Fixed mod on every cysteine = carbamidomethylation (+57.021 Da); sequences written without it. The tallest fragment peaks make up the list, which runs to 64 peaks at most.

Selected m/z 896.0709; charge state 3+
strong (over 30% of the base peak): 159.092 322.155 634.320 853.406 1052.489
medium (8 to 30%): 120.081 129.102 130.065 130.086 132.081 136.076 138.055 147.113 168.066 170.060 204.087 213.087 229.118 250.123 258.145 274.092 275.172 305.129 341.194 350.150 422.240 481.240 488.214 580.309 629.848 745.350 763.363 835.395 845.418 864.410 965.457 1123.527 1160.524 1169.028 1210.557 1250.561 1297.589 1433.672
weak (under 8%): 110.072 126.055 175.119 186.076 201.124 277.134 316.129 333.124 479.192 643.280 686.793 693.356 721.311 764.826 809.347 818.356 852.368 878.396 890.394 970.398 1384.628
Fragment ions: y1 +K = 147.113, y2 +Q = 275.172, y3 +F = 422.240, y5 +PD = 634.320, y6 +E = 763.363, y7 +T = 864.410, y8 +T = 965.457, y9 +S = 1052.489, y10 +A = 1123.527, y11 +S = 1210.557, y12 +S = 1297.589, y13 +S = 1384.628, y21++ = 1169.028, y22++ +Y = 1250.561, b2 +WY = 350.150, b3 +E = 479.192, y1-H2O = 129.102, y1-NH3 = 130.086, y2-NH3 = 258.145, y6-H2O = 745.350, y21-NH3++ = 1160.524, b7-H2O = 970.398, b10-NH3++ = 643.280, b11-NH3++ = 686.793, b14-NH3++ = 809.347, b15-H2O++ = 852.368, a2 = 322.155, p-NH3+++ = 890.394, int SL = 201.124, int PD = 213.087, int PDFQ = 488.214, imm H = 110.072, imm F = 120.081, imm Y = 136.076, imm W = 159.092
Proposed sequence: WYEDEKHSLNSSSASTTEPDFQK, probability 0.99
Calculated mass: 2685.1831 Da
Backbone bonds with an ion: 15 of 22
Protein match: Leucine-rich PPR motif-containing protein, mitochondrial (LRPPRC, P42704)

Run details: Taxon: Homo sapiens. Recorded for this sample: material: kidney tissue; method: LC-MS/MS, Q Exactive HF. How were the ions fragmented? By HCD.